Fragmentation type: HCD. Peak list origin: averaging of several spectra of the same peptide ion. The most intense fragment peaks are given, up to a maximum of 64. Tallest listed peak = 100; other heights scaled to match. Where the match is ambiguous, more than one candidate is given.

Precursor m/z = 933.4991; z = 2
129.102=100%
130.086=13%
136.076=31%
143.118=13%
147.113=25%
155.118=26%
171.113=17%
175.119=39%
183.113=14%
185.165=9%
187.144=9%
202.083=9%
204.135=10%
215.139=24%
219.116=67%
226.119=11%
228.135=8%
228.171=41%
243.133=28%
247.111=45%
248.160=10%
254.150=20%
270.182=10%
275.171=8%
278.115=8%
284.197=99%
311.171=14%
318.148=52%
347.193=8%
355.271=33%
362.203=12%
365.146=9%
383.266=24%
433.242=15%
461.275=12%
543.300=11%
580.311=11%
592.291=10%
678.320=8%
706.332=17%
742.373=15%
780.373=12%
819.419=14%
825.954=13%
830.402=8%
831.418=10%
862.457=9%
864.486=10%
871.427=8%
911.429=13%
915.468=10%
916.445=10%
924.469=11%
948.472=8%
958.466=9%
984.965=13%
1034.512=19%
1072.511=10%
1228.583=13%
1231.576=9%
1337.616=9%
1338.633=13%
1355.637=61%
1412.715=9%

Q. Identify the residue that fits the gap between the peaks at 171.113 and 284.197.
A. Observed 113.084, residue mass 113.084, matched to leucine or isoleucine (L/I).

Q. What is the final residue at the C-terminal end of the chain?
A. Lysine, K.

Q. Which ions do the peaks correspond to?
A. 147.113 is y1, 248.160 is y2, 362.203 is y3, 433.242 is y4, 580.311 is y5, 871.427 is y7, 958.466 is y8, 1072.511 is y9, 1355.637 is y11, 678.320 is y11²⁺, 742.373 is y12²⁺, 171.113 is b2, 284.197 is b3, 383.266 is b4, 129.102 is y1-H2O, 130.086 is y1-NH3, 1337.616 is y11-H2O, 1338.633 is y11-NH3, 143.118 is a2, 355.271 is a4, 270.182 is internal-GIV

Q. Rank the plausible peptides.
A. LGIVKPWNSTW[Trp->Kynurenin]FANTK - 99%